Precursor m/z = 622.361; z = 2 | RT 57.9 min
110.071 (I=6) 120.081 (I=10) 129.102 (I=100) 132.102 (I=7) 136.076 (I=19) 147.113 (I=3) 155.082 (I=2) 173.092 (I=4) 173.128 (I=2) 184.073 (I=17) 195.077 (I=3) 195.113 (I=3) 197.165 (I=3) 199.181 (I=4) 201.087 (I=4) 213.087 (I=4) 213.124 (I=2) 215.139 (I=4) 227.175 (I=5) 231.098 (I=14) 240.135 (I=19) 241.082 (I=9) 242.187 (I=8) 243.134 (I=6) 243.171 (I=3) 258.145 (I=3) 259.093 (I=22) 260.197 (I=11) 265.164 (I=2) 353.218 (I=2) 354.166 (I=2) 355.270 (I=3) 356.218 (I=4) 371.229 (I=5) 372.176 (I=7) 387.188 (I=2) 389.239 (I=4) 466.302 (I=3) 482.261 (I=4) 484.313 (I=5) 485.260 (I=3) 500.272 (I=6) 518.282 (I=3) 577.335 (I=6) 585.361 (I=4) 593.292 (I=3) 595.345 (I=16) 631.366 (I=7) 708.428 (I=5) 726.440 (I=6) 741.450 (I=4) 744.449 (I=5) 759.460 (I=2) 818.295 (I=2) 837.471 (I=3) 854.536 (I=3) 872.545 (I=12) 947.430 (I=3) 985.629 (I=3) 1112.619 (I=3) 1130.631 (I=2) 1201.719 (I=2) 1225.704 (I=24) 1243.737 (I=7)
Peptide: EEIKLLEEKL
Certainty: fairly high
Next best: EELKLLEEKL [very low]
Modified residues: none | Molecular formula: C56H98N12O19 | Matched intensity: 39% | Precursor neutral mass: 1242.707 Da | Residues whose order the peaks leave open: none
Identified fragments, assuming the first: 132.10 y1 +L; 260.20 y2 +K; 389.24 y3 +E; 518.28 y4 +E; 631.37 y5 +L; 744.45 y6 +L; 872.55 y7 +K; 985.63 y8 +I; 259.09 b2 +EE; 372.18 b3 +I; 500.27 b4 +K; 726.44 b6 +LL; 1112.62 b9 +EEK; 242.19 y2-H2O; 243.17 y2-NH3; 371.23 y3-H2O; 854.54 y7-H2O; 484.31 y8-H2O^2+; 241.08 b2-H2O; 354.17 b3-H2O; 482.26 b4-H2O; 595.35 b5-H2O; 708.43 b6-H2O; 837.47 b7-H2O; 231.10 a2; 355.27 int IKL; 356.22 int LLE; 387.19 int EEK; 485.26 int LLEE

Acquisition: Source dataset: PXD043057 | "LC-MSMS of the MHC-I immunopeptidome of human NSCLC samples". Biological source: Homo sapiens. Frozen tumor tissue homogenized in CHAPS lysis buffer; MHC I complexes immunoprecipitated with W6/32 antibody beads, acid-eluted, peptides desalted on C18 stage tips; label-free nanoLC-MS/MS (C18, positive mode) on Q Exactive HF or Orbitrap Exploris 480. Sample conditions: material: lung tumor tissue; clinical group: non-small cell lung carcinoma; extract: MHC class I immunoprecipitation (W6/32), eluted peptides. No enzymatic digestion preceded the measurement of these peptides.